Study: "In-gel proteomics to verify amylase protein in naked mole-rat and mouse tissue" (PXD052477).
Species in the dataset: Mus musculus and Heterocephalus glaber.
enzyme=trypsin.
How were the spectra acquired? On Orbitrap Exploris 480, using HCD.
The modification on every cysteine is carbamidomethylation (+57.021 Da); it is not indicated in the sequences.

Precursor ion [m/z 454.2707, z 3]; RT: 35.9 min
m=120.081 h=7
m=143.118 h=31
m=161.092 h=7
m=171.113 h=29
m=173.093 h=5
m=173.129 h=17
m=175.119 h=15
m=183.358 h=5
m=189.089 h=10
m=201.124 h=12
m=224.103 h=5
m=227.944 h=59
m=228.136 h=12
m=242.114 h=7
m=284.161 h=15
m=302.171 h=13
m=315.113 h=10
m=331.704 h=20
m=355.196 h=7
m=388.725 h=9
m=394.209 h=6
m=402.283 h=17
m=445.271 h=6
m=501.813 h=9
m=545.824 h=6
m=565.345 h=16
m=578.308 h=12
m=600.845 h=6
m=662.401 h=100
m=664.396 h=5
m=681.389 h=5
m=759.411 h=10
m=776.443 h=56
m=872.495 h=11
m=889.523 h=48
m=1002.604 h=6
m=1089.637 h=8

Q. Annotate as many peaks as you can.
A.
- 175.119: y1
- 402.283: y3
- 565.345: y4
- 662.401: y5
- 331.704: y5^2+
- 776.443: y6
- 388.725: y6^2+
- 889.523: y7
- 445.271: y7^2+
- 1002.604: y8
- 501.813: y8^2+
- 1089.637: y9
- 171.113: b2
- 759.411: y6-NH3
- 872.495: y7-NH3
- 681.389: b7-H2O
- 143.118: a2
- 161.092: internal TS-CO
- 173.093: internal AT
- 173.129: internal SI-CO
- 189.089: internal TS
- 201.124: internal SI
- 228.136: internal LN
- 284.161: internal TSI-H2O
- 302.171: internal TSI

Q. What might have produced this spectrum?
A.
- VATSILNPYVKR: almost certain, 99%

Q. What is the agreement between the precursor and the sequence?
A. The expected m/z is 454.2698, making the error +2.1 ppm.

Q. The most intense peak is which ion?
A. m/z 662.401 is assigned as y5, that is, the last 5 residues (PYVKR), charge 1+.

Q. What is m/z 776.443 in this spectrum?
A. The peak at m/z 776.443 is the ion y6, which here means the last 6 residues (NPYVKR), charge 1+.